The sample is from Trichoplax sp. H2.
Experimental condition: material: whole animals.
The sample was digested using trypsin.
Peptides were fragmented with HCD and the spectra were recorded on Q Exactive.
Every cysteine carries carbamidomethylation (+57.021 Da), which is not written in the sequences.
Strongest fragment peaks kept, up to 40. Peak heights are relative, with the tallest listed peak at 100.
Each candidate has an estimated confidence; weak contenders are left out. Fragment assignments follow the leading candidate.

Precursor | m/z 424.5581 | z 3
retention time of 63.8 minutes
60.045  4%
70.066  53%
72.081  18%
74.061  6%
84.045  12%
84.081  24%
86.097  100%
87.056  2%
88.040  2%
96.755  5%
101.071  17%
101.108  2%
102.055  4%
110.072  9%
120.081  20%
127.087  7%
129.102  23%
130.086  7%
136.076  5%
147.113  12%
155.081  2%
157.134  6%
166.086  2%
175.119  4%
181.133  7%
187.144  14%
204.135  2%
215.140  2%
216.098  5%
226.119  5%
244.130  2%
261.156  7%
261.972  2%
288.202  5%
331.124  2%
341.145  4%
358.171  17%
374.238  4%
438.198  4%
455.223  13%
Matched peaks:
147.113,y1 +K
74.061,y1^2
261.156,y2 +N
374.238,y3 +L
244.130,b2 +KD
358.171,b3 +N
455.223,b4 +P
129.102,y1-H2O
130.086,y1-NH3
226.119,b2-H2O
341.145,b3-NH3
438.198,b4-NH3
101.108,a1
216.098,internal SQ
331.124,internal DSQ
60.045,imm S
70.066,imm P
84.045,imm Q-NH3
84.081,imm K-NH3
86.097,imm L/I
87.056,imm N
88.040,imm D
101.071,imm Q
Best hit: KDNPLDSQLNK
Confidence in the match: 99%
Theoretical neutral mass: 1270.6517 Da
Backbone bonds with an ion: 6 of 10
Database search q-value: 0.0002
Order taken from the database: K1-D2, L5-Q8